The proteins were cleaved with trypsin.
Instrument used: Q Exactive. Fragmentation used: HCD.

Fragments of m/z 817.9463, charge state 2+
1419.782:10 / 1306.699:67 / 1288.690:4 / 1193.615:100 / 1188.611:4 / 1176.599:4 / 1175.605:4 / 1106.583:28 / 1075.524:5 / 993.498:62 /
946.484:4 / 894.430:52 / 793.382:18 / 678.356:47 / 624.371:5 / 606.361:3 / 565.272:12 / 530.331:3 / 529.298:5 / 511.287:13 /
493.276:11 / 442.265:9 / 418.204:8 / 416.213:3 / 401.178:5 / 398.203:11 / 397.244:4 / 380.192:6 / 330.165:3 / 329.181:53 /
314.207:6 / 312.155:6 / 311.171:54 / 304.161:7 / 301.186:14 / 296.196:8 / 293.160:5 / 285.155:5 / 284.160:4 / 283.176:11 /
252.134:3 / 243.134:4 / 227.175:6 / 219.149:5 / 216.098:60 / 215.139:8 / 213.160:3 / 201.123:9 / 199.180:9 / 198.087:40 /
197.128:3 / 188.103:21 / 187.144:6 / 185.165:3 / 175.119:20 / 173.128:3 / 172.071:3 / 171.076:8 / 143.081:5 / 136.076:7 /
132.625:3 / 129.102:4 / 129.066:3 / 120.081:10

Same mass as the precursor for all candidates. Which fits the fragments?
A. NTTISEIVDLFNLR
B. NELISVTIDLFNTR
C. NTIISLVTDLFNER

Answer: C (NTIISLVTDLFNER). b and y ions matched: 3 for A, 1 for B and 16 for C.

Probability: 90%
Identified fragments: [(175.119, "y1+"), (304.161, "y2+"), (418.204, "y3+"), (565.272, "y4+"), (678.356, "y5+"), (793.382, "y6+"), (894.430, "y7+"), (993.498, "y8+"), (1106.583, "y9+"), (1193.615, "y10+"), (1306.699, "y11+"), (1419.782, "y12+"), (216.098, "b2+"), (329.181, "b3+"), (442.265, "b4+"), (529.298, "b5+"), (401.178, "y3-NH3+"), (1175.605, "y10-H2O+"), (1288.690, "y11-H2O+"), (198.087, "b2-H2O+"), (311.171, "b3-H2O+"), (312.155, "b3-NH3+"), (511.287, "b5-H2O+"), (624.371, "b6-H2O+"), (188.103, "a2+"), (301.186, "a3+"), (173.128, "internal IS-CO"), (185.165, "internal LV-CO"), (187.144, "internal TI-CO"), (197.128, "internal TI-H2O"), (199.180, "internal II-CO"), (201.123, "internal IS"), (213.160, "internal LV"), (215.139, "internal TI"), (227.175, "internal II"), (296.196, "internal IIS-H2O"), (314.207, "internal IIS"), (330.165, "internal TDL"), (120.081, "immonium F"), (1176.599, "y10-H2O+ isotope")]